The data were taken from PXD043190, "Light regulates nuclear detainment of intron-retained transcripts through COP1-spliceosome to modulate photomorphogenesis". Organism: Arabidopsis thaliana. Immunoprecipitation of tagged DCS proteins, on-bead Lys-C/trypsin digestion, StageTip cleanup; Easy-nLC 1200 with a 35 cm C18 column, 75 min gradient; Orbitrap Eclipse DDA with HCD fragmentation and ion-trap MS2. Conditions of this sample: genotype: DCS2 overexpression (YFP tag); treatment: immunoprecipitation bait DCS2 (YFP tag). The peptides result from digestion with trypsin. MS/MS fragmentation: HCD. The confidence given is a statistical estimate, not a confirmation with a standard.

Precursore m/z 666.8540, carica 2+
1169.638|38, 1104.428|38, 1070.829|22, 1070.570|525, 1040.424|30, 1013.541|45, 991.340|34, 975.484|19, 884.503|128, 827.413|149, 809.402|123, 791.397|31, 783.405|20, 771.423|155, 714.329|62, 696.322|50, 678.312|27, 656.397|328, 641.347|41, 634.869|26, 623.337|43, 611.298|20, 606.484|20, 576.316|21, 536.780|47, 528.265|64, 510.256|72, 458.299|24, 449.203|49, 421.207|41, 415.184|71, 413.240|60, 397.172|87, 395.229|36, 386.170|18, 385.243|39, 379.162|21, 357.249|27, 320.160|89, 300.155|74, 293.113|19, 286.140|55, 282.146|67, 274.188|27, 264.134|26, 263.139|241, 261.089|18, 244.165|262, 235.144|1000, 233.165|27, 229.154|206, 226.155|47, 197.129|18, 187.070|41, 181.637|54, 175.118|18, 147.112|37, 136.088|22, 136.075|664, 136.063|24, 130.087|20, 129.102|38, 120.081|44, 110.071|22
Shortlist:
  YVGEIDPTTIPK, very high
Modified residues: none; Elemental formula: C61H97N13O20; Backbone bonds with an ion: 10 of 11; Residues whose order the peaks leave open: P7-T8
Annotated peaks:
| m/z | ion |
|---|---|
| 235.144 | a2 |
| 136.075 | Y immonium |
| 1070.570 | y10 |
| 656.397 | y6 |
| 244.165 | y2 |
| 263.139 | b2 |
| 771.423 | y7 |
| 884.503 | y8 |
| 320.160 | b3 |
| 300.155 | GEI internal |
| 415.184 | GEID internal |
| 282.146 | GEI-H2O internal |
| 413.240 | PTTI internal |
| 286.140 | VGE internal |
| 449.203 | b4 |
| 226.155 | y2-H2O |
| 1013.541 | y9 |
| 187.070 | GE internal |
| 421.207 | a4 |
| 1169.638 | y11 |
| 129.102 | y1-H2O |
| 147.112 | y1 |
| 357.249 | y3 |
| 458.299 | y4 |
| 576.316 | y11-H2O 2+ |
| 130.087 | y1-NH3 |